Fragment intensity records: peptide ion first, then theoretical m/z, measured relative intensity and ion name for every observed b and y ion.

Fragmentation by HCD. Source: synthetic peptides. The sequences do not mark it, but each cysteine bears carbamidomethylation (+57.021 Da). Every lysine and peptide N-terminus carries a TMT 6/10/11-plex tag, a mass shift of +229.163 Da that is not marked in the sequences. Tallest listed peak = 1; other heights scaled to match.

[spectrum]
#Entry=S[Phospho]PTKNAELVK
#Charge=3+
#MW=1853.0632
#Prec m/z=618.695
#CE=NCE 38
m/z;intensity;ion
376.276;0.54;y1
397.169;0.75;b1
475.344;0.28;y2
476.767;0.04;b4^2
533.789;0.10;b5^2
569.307;0.07;b6^2
588.428;0.30;y3
630.408;0.13;y7^2
633.828;0.15;b7^2
680.932;0.05;y8^2
690.370;0.07;b8^2
717.471;0.14;y4
729.458;1.00;y9^2
739.905;0.03;b9^2
788.508;0.11;y5
902.551;0.09;y6

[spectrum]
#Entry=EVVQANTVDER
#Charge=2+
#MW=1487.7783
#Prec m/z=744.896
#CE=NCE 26
m/z;intensity;ion
175.119;0.13;y1
304.162;1.00;y2
359.213;0.14;b1
419.188;0.02;y3
458.281;0.12;b2
557.350;0.11;b3
619.305;0.01;y5
685.408;0.08;b4
733.348;0.03;y6
756.445;0.05;b5
804.385;0.04;y7
870.488;0.04;b6
932.443;0.06;y8
971.536;0.03;b7
1031.512;0.07;y9
1070.604;0.04;b8
1130.580;0.06;y10
1185.631;0.47;b9
1314.674;0.06;b10

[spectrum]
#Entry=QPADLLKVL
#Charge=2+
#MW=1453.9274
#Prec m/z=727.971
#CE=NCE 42
m/z;intensity;ion
231.170;0.07;y2
358.229;1.00;b1
455.282;0.04;b2
526.319;0.05;b3
588.428;0.27;y3
612.889;0.15;b7^2
641.346;0.40;b4
662.424;0.02;b8^2
701.512;0.13;y4
754.430;0.17;b5
814.596;0.16;y5
929.623;0.07;y6
1000.660;0.03;y7
1097.713;0.29;y8

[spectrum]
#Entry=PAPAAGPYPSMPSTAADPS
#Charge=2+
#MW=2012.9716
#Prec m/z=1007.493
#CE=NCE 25
m/z;intensity;ion
203.103;1.00;y2
318.130;0.17;y3
389.167;0.01;y4
398.260;0.09;b2
460.204;0.03;y5
561.251;0.02;y6
566.350;0.12;b4
637.387;0.16;b5
694.409;0.10;b6
745.336;0.29;y8
791.461;0.01;b7
876.377;0.02;y9
954.525;0.59;b8
1060.462;0.08;y11
1138.609;0.09;b10
1269.650;0.57;b11
1453.735;0.03;b13
1554.782;0.02;b14
1625.819;0.01;b15
1696.857;0.01;b16
1811.884;0.06;b17

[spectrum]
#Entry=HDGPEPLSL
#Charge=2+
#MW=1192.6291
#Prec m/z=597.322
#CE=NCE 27
m/z;intensity;ion
132.102;0.02;y1
219.134;0.18;y2
318.669;0.04;b4^2
332.218;0.01;y3
367.229;0.04;b1
383.190;0.28;b5^2
429.271;0.48;y4
431.716;1.00;b6^2
482.256;0.10;b2
488.258;0.72;b7^2
531.775;0.40;b8^2
539.278;0.09;b3
636.330;0.01;b4
655.366;0.01;y6
712.388;0.01;y7
765.373;0.81;b5
975.510;0.12;b7

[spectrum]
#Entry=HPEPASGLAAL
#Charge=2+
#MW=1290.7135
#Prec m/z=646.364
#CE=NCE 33
m/z;intensity;ion
132.102;0.06;y1
203.139;0.12;y2
274.176;0.03;y3
367.229;0.22;b1
381.211;0.13;b5^2
424.727;0.08;b6^2
453.238;1.00;b7^2
509.780;0.60;b8^2
531.314;0.03;y6
545.298;0.41;b9^2
580.817;0.08;b10^2
593.324;0.39;b3
699.404;0.02;y8
761.414;0.06;b5
848.446;0.03;b6
905.468;0.20;b7
1018.552;0.08;b8
1089.589;0.05;b9
1160.626;0.01;b10

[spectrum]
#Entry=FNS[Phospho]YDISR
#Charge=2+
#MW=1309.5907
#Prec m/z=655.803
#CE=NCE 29
m/z;intensity;ion
175.119;0.41;y1
262.151;0.16;y2
375.235;1.00;y3
377.239;0.17;b1
490.262;0.07;y4
491.282;0.10;b2
653.325;0.36;y5
936.370;0.23;b5
1049.454;0.06;b6

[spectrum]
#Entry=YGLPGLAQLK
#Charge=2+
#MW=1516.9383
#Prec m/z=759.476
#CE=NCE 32
m/z;intensity;ion
376.276;0.28;y1
393.234;0.19;b1
450.255;0.40;b2
478.311;0.09;y7^2
489.360;0.16;y2
534.853;0.01;y8^2
563.339;0.86;b3
617.418;0.15;y3
660.392;0.02;b4
688.456;0.18;y4
717.413;0.07;b5
801.540;0.05;y5
830.497;0.12;b6
858.561;0.08;y6
901.534;0.09;b7
955.614;1.00;y7
1029.593;0.11;b8
1068.698;0.05;y8
1125.719;0.16;y9
1142.677;0.08;b9

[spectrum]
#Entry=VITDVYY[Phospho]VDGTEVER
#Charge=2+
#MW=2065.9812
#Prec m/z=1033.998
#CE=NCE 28
m/z;intensity;ion
175.119;0.27;y1
304.162;0.05;y2
329.239;0.47;b1
403.230;0.12;y3
442.323;0.34;b2
532.273;0.05;y4
543.370;0.13;b3
633.320;0.05;y5
658.397;0.53;b4
690.342;1.00;y6
757.466;0.17;b5
904.437;0.05;y8
920.529;0.09;b6
1163.559;0.06;b7
1262.627;0.07;b8
1310.530;0.12;y10
1377.654;0.40;b9
1409.599;0.19;y11
1625.673;0.08;y13

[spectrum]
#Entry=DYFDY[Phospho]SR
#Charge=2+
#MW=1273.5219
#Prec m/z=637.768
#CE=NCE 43
m/z;intensity;ion
175.119;0.82;y1
262.151;0.17;y2
345.197;1.00;b1
505.181;0.80;y3
508.260;0.55;b2
620.208;0.14;y4
655.329;0.22;b3
767.276;0.13;y5
770.356;0.91;b4
930.339;0.40;y6
1013.385;0.04;b5

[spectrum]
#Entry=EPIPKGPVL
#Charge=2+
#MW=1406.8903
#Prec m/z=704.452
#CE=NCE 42
m/z;intensity;ion
231.170;0.07;y2
328.223;0.03;y3
359.213;1.00;b1
385.245;0.04;y4
420.281;0.05;y6^2
456.266;0.39;b2
512.334;0.26;b5^2
525.350;0.01;y8^2
540.845;0.16;b6^2
569.350;0.45;b3
589.371;0.03;b7^2
638.905;0.06;b8^2
742.502;0.10;y5
839.555;1.00;y6
952.639;0.04;y7
1049.692;0.14;y8

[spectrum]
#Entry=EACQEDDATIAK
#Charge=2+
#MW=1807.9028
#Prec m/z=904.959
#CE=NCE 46
m/z;intensity;ion
359.213;1.00;b1
376.276;0.38;y1
430.250;0.48;b2
447.313;0.38;y2
560.397;0.12;y3
590.281;0.37;b3
661.445;0.07;y4
690.337;0.15;y10^2
718.339;0.18;b4
732.482;0.09;y5
962.409;0.17;b6
1077.436;0.39;b7
1148.473;0.10;b8
1249.520;0.03;b9